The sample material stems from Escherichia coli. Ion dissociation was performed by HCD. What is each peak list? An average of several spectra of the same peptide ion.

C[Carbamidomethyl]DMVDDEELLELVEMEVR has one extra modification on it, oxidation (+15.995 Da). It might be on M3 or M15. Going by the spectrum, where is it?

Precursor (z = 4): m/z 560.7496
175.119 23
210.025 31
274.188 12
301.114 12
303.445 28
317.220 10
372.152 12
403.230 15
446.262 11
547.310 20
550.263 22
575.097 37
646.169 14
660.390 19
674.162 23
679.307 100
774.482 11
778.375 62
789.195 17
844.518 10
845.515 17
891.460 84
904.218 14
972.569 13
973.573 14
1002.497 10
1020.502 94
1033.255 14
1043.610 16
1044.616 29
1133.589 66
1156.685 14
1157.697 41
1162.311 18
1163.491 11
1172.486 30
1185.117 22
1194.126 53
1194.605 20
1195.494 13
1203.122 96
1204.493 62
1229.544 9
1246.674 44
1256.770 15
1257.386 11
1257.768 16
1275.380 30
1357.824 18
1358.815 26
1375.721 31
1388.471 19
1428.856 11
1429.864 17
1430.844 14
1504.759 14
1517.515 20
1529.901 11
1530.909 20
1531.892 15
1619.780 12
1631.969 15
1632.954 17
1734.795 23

The modification sits at M15, so the peptide is C[Carbamidomethyl]DMVDDEELLELVEM[Oxidation]EVR. The ions y(5) at 679.307, y(7) at 891.460 and y(8) at 1020.502 fit M15 and not M3.

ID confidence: 0.99
Ion assignments:
m/z 175.119: y(1)
m/z 274.188: y(2)
m/z 403.230: y(3)
m/z 550.263: y(4)
m/z 679.307: y(5)
m/z 778.375: y(6)
m/z 891.460: y(7)
m/z 1002.497: y(8)-H2O
m/z 1020.502: y(8)
m/z 1133.589: y(9)
m/z 1246.674: y(10)
m/z 1375.721: y(11)
m/z 1504.759: y(12)
m/z 1619.780: y(13)
m/z 1734.795: y(14)